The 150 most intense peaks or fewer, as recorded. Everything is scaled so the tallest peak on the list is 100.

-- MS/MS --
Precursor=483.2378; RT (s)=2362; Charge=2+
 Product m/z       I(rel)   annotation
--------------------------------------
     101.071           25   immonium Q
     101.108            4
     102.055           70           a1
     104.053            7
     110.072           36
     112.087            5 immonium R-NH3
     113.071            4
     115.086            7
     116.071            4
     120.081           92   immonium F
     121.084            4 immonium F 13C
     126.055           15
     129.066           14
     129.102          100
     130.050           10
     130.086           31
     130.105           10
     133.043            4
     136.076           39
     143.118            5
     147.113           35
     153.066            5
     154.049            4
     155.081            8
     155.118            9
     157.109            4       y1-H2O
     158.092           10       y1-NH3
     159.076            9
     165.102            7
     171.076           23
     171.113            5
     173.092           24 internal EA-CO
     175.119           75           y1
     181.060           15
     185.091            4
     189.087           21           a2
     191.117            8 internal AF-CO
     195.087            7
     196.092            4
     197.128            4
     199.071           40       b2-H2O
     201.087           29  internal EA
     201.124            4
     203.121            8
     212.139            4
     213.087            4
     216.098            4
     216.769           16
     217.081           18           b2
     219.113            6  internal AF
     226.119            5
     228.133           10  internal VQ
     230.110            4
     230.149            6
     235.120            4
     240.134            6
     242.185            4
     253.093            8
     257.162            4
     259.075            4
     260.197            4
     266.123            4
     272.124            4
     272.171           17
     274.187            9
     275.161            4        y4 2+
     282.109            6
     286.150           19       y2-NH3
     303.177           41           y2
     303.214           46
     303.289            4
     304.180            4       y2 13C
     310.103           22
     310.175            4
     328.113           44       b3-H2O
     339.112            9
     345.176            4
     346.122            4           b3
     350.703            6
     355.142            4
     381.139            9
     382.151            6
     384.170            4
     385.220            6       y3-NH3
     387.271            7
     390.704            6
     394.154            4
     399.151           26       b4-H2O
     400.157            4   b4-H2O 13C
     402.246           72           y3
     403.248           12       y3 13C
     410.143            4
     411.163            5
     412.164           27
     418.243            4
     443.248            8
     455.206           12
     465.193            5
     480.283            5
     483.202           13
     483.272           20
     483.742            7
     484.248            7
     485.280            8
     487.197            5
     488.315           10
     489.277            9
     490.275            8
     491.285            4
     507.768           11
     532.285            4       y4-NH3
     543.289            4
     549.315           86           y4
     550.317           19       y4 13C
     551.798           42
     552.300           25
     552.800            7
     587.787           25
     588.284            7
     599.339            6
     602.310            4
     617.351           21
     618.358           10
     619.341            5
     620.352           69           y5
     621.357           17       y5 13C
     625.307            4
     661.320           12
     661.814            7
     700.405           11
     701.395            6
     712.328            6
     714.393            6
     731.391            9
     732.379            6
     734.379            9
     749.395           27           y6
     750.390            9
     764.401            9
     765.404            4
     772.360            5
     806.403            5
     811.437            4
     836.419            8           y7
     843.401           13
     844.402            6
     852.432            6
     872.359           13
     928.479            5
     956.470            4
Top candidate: ESEAFVQR 99%
PTMs: none; Theoretical neutral mass: 964.4614 Da; Precursor mass error: -0.4 ppm; Bond coverage: 7 of 7; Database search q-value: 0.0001; From protein: Mitochondrial import inner membrane translocase subunit Tim29 (TIMM29, Q9BSF4); Residues: 105-112; Organism: Homo sapiens; Precursor neutral mass: 964.461 Da

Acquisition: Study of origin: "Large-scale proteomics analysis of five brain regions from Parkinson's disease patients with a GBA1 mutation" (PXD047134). Origin (species): Homo sapiens. Recorded for this sample: material: brain tissue; clinical group: idiopathic Parkinson's disease. Proteolytic enzyme: trypsin. Measured on Q Exactive HF (HCD).